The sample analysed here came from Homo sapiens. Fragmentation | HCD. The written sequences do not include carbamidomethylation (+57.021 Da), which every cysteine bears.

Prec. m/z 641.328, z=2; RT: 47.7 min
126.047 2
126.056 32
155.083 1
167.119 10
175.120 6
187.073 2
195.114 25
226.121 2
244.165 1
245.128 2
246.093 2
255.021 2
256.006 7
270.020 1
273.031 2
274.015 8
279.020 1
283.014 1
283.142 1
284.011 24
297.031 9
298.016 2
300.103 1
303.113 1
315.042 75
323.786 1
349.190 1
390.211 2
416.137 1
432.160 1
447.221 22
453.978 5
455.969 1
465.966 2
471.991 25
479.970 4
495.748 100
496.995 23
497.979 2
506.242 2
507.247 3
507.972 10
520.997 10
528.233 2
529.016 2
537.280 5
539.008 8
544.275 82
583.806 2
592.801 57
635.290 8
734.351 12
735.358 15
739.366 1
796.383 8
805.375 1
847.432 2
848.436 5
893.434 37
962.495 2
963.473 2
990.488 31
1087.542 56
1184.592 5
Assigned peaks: y1 +R (175.12) | y4 +GAS (390.21) | y5 +F (537.28) | y7 +AM (739.37) | y8 +G (796.38) | y9 +P (893.43) | y9²⁺ (447.22) | y10 +P (990.49) | y10²⁺ (495.75) | y11 +P (1087.54) | y11²⁺ (544.28) | y12 +P (1184.59) | y12²⁺ (592.80) | b2 +PP (195.11) | y2-NH3 (245.13) | a2 (167.12) | int. PG (155.08) | int. PGA (226.12) | int. PPPG (349.19)
Proposed sequence: PPPPPGAMFGASR (99%)
Calculated monoisotopic mass: 1280.6336 Da | Explained intensity: 58% | Backbone bonds with an ion: 9 of 12 | From protein: Melanoma inhibitory activity protein 2 (MIA2, Q96PC5) | Species: Homo sapiens | Neutral mass: 1280.641 Da